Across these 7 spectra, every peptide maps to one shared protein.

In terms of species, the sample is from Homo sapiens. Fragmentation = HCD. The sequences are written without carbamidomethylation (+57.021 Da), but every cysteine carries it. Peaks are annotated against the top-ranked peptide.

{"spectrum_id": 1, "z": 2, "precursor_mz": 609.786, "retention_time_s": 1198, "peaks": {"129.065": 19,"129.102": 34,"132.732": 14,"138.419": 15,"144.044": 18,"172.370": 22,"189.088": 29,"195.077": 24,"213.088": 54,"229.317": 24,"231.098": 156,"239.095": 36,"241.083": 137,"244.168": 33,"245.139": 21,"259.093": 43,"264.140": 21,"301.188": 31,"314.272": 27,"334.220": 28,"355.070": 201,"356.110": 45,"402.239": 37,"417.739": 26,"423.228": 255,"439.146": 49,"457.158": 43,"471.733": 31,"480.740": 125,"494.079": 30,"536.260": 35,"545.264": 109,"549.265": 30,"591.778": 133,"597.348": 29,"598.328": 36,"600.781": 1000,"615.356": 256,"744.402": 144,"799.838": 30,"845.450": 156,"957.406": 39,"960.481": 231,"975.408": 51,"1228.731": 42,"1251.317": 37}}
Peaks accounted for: y2 +PK at 244.168, y3 +G at 301.188, y4 +T at 402.239, y6 +GR at 615.356, y7 +E at 744.402, y8 +T at 845.450, y8++ at 423.228, y9 +D at 960.481, y9++ at 480.740, y10++ +E at 545.264, b2 +EE at 259.093, b9 at 975.408, y1-H2O at 129.102, y6-H2O at 597.348, y6-NH3 at 598.328, y9-H2O++ at 471.733, y10-H2O++ at 536.260, b2-H2O at 241.083, b3-H2O at 356.110, b4-H2O at 457.158, b9-H2O at 957.406, a2 at 231.098, parent-H2O++ at 600.781
Peptide matches:
1) EEDTEGRTGPK - firm, 99%

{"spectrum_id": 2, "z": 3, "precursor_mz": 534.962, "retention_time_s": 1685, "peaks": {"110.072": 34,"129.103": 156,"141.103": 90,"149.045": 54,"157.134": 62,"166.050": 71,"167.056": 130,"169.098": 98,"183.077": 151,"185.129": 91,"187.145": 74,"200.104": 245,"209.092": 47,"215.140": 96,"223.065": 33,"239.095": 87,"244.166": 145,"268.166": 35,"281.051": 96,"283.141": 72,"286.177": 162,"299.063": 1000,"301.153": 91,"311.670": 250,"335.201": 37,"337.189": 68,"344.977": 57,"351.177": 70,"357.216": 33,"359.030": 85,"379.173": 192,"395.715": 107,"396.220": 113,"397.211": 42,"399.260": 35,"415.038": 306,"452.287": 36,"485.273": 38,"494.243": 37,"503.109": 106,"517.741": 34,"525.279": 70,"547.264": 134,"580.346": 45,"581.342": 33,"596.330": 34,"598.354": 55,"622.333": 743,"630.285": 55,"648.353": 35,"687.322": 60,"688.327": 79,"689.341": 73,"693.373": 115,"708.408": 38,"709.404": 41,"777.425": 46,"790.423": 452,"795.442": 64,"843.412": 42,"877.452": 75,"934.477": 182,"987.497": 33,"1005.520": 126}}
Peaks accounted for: y2 +PK at 244.166, y5 +SGH at 525.279, y6 +P at 622.333, y6++ at 311.670, y7 +A at 693.373, y8 +P at 790.423, y8++ at 395.715, y9 +S at 877.452, y10 +G at 934.477, y11 +A at 1005.520, b2 +AQ at 200.104, b3 +T at 301.153, b5 +LA at 485.273, b6 +L at 598.354, y1-H2O at 129.103, y11-H2O at 987.497, b2-NH3 at 183.077, b3-H2O at 283.141, b4-NH3 at 397.211, b6-H2O at 580.346, b8-H2O at 708.408, b9-H2O at 795.442, internal PA-CO at 141.103, internal LA-CO at 157.134, internal PA at 169.098, internal LA at 185.129, internal TL-CO at 187.145, internal TL at 215.140, internal TLA-H2O at 268.166, internal TLA at 286.177, internal PSGH at 379.173, internal TLAL at 399.260, internal PAPSGH at 547.264, H immonium at 110.072
Peptide matches:
1) AQTLALAGSPAPSGHPK - firm, 99%

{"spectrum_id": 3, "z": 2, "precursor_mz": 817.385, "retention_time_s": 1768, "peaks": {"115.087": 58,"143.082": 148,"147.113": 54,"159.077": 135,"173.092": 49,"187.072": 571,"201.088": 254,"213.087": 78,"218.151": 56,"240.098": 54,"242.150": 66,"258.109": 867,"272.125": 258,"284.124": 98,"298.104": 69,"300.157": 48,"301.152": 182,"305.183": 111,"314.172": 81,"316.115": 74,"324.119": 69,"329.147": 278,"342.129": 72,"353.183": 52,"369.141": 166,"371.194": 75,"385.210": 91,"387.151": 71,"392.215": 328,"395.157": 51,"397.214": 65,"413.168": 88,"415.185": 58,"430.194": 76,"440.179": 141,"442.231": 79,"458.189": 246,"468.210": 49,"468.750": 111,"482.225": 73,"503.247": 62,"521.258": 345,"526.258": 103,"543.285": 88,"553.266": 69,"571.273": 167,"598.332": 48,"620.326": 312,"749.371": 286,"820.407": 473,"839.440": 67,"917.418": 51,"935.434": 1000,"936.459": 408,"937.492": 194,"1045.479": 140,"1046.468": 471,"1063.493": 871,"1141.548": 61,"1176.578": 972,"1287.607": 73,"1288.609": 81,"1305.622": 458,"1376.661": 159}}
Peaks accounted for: y1 +K at 147.113, y2 +A at 218.151, y3 +S at 305.183, y4 +S at 392.215, y5 +E at 521.258, y6 +V at 620.326, y7 +E at 749.371, y8 +A at 820.407, y9 +D at 935.434, y10 +Q at 1063.493, y11 +L at 1176.578, y12 +E at 1305.622, y13 +A at 1376.661, b2 +GE at 187.072, b3 +A at 258.109, b4 +A at 329.147, b5 +E at 458.189, b6 +L at 571.273, y5-H2O at 503.247, y9-H2O at 917.418, y10-H2O at 1045.479, y10-NH3 at 1046.468, y12-H2O at 1287.607, b3-H2O at 240.098, b5-H2O at 440.179, b6-H2O at 553.266, a2 at 159.077, a4 at 301.152, a5 at 430.194, internal AA-CO at 115.087, internal AA at 143.082, internal EA-CO at 173.092, internal EA at 201.088, internal LQ at 242.150, internal EAA at 272.125, internal DAE-H2O at 298.104, internal AEV at 300.157, internal AEL at 314.172, internal DAE at 316.115, internal ELQ-H2O at 353.183, internal ELQ at 371.194, internal AAEL at 385.210, internal DAEV at 415.185, internal AELQ at 442.231, y12-H2O isotope at 1288.609
Peptide matches:
1) GEAAELQDAEVESSAK - firm, 99%

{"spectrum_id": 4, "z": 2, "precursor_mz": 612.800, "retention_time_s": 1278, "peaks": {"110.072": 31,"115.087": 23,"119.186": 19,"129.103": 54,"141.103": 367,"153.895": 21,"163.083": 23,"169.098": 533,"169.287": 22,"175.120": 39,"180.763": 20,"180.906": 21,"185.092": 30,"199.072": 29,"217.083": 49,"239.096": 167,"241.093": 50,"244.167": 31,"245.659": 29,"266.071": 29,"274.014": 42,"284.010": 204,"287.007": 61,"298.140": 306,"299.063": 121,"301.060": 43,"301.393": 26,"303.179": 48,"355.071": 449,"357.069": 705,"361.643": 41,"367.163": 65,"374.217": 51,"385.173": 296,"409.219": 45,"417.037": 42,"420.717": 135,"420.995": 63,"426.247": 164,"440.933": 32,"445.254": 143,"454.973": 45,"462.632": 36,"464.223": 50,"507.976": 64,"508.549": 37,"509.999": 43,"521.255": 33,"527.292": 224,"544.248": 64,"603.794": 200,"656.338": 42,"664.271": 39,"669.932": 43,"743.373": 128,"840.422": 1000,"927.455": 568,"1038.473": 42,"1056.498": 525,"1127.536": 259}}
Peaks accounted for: y1 +R at 175.120, y4 +PGP at 426.247, y5 +T at 527.292, y6 +E at 656.338, y7 +S at 743.373, y8 +P at 840.422, y8++ at 420.717, y9 +S at 927.455, y10 +E at 1056.498, y11 +A at 1127.536, b2 +PA at 169.098, b3 +E at 298.140, b4 +S at 385.173, y4-NH3 at 409.219, b4-H2O at 367.163, a2 at 141.103, parent-H2O++ at 603.794, internal SP at 185.092, internal ES-H2O at 199.072, internal ES at 217.083
Peptide matches:
1) PAESPSETPGPR - firm, 99%

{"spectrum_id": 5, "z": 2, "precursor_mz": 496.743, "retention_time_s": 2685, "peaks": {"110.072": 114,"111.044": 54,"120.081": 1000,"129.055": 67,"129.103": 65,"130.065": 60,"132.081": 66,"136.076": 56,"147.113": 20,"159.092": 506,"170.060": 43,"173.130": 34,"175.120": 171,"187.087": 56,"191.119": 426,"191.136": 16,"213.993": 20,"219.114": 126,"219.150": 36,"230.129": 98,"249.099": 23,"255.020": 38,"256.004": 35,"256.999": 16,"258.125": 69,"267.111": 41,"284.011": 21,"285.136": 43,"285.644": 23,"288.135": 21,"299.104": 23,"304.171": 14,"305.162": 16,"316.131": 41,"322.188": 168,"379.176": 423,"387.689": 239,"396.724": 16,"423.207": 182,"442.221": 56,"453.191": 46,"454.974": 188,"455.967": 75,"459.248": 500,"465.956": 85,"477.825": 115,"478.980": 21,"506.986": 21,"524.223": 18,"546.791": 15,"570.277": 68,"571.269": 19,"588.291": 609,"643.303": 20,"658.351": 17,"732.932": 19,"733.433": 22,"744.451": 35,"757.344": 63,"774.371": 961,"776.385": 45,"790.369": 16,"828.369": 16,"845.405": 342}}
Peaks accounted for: y1 +R at 175.120, y2 +F at 322.188, y3 +H at 459.248, y4 +E at 588.291, y5 +W at 774.371, y5++ at 387.689, y6 +A at 845.405, y6++ at 423.207, b2 +FA at 219.114, y2-NH3 at 305.162, y3-NH3 at 442.221, y4-H2O at 570.277, y4-NH3 at 571.269, y4-H2O++ at 285.644, y5-NH3 at 757.344, y5-NH3++ at 379.176, a2 at 191.119, internal AW-CO at 230.129, internal EH-H2O at 249.099, internal AW at 258.125, internal EH at 267.111, internal HF at 285.136, internal WE-CO at 288.135, internal WE at 316.131, internal WEH at 453.191, internal AWEH at 524.223, H immonium at 110.072, F immonium at 120.081, W immonium at 159.092
Peptide matches:
1) FAWEHFR - firm, 99%

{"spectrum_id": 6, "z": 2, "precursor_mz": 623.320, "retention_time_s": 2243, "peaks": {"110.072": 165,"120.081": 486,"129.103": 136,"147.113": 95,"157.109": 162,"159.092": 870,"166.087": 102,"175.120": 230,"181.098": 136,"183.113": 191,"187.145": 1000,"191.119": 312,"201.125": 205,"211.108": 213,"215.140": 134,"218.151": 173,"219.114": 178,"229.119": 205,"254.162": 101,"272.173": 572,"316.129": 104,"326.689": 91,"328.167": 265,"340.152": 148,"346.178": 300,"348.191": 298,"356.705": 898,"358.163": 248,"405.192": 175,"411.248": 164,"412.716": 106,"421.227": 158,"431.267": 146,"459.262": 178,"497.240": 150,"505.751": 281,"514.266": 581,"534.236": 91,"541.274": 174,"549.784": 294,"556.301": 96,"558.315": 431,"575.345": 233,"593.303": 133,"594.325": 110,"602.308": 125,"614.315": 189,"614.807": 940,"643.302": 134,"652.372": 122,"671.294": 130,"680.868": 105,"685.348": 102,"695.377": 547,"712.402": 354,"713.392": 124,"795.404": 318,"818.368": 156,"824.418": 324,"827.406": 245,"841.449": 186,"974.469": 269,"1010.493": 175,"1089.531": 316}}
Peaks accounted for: y1 +R at 175.120, y2 +P at 272.173, y4 +FR at 575.345, y5 +H at 712.402, y5++ at 356.705, y6 +E at 841.449, y6++ at 421.227, y7++ +W at 514.266, y8++ +A at 549.784, b2 +FA at 219.114, b3 +W at 405.192, b4 +E at 534.236, b5 +H at 671.294, b6 +F at 818.368, b7 +R at 974.469, y1-H2O at 157.109, y2-H2O at 254.162, y3-NH3 at 411.248, y4-NH3 at 558.315, y5-NH3 at 695.377, y5-NH3++ at 348.191, y6-NH3 at 824.418, y6-NH3++ at 412.716, y7-NH3 at 1010.493, y7-NH3++ at 505.751, y8-NH3++ at 541.274, a2 at 191.119, a5 at 643.302, parent-H2O++ at 614.315, parent-NH3++ at 614.807, internal WE at 316.129, H immonium at 110.072, F immonium at 120.081, W immonium at 159.092
Peptide matches:
1) FAWEHFRPR - firm, 99%

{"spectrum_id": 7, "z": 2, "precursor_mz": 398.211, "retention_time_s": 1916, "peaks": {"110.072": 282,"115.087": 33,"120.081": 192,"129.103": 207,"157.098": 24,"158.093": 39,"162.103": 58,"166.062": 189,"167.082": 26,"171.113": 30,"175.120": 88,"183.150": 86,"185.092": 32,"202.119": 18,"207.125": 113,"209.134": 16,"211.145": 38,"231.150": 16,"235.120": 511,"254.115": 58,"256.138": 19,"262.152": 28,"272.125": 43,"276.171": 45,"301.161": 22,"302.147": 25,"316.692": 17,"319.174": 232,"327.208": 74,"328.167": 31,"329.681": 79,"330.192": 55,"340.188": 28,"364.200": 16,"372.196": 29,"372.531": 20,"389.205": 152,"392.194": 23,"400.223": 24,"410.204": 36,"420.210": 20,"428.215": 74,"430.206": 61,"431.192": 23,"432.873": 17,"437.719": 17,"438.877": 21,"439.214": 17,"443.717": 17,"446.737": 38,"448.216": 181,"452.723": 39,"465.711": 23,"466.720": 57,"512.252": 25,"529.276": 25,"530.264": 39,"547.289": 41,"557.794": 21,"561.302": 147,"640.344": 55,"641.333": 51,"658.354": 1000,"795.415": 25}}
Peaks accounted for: y1 +R at 175.120, y2 +S at 262.152, y3 +G at 319.174, y4 +E at 448.216, y5 +L at 561.302, y6 +P at 658.354, y6++ at 329.681, b2 +HP at 235.120, y1-NH3 at 158.093, y3-H2O at 301.161, y3-NH3 at 302.147, y4-H2O at 430.206, y4-NH3 at 431.192, y6-H2O at 640.344, y6-NH3 at 641.333, b3-H2O at 330.192, a2 at 207.125, parent-H2O++ at 389.205, parent at 795.415, internal PL-CO at 183.150, internal PL at 211.145, internal PLE at 340.188, H immonium at 110.072
Peptide matches:
1) HPLEGSR - firm, 99%

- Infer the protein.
  Opioid growth factor receptor (OGFR, Q9NZT2).

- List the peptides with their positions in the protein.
  FAWEHFR (273-279), FAWEHFRPR (273-281), HPLEGSR (302-308), AQTLALAGSPAPSGHPK (476-492), EEDTEGRTGPK (501-511), PAESPSETPGPR (534-545), GEAAELQDAEVESSAK (658-673).

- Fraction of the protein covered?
  Sequence coverage is 11% (72 of 677 residues).